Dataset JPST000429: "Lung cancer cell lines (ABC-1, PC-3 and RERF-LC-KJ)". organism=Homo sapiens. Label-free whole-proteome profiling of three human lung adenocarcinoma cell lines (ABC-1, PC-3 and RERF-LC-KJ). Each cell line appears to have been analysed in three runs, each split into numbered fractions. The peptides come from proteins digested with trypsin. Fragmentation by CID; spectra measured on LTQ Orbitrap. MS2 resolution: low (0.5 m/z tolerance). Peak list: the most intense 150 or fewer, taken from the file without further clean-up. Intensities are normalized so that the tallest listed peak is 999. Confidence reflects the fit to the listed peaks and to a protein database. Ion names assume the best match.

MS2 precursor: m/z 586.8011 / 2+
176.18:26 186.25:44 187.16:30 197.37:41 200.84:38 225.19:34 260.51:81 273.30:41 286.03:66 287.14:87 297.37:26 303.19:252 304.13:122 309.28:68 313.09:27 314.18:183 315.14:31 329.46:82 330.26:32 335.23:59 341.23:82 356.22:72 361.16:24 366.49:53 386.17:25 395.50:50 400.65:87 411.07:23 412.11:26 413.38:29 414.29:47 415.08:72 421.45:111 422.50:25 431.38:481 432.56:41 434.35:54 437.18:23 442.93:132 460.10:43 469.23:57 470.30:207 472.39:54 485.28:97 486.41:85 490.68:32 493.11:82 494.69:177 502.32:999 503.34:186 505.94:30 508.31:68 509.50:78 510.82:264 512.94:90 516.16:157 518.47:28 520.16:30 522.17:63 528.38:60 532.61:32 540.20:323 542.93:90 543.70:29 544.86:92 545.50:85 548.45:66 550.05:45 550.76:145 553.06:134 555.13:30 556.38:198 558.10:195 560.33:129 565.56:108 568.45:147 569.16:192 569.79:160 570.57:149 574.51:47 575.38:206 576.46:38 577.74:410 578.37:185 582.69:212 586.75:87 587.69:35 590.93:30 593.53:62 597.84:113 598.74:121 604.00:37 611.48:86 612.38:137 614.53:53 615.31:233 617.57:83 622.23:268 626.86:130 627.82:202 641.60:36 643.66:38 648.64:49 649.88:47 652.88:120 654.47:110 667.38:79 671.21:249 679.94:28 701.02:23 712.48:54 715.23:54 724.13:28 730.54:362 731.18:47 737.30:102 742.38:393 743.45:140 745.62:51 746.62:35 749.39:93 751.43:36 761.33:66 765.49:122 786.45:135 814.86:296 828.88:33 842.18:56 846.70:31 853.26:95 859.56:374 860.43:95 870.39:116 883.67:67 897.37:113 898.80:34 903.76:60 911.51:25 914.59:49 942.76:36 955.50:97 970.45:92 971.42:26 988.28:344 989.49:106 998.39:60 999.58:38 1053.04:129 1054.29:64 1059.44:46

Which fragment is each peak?
303.19 → y2 +QR
431.38 → y3 +Q
502.32 → y4 +A
615.31 → y5 +L
730.54 → y6 +D
859.56 → y7 +E
988.28 → y8 +E
1059.44 → y9 +A
314.18 → b3 +LAE
558.10 → b5 +ED
671.21 → b6 +L
742.38 → b7 +A
870.39 → b8 +Q
998.39 → b9 +Q
485.28 → y4-NH3
712.48 → y6-H2O
540.20 → b5-H2O
970.45 → y8-H2O or a9
577.74 → p-H2O 2+
432.56 → y3 13C
503.34 → y4 13C
743.45 → b7 13C
860.43 → y7 13C
999.58 → b9 13C

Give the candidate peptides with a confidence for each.
  LAEEDLAQQR	99%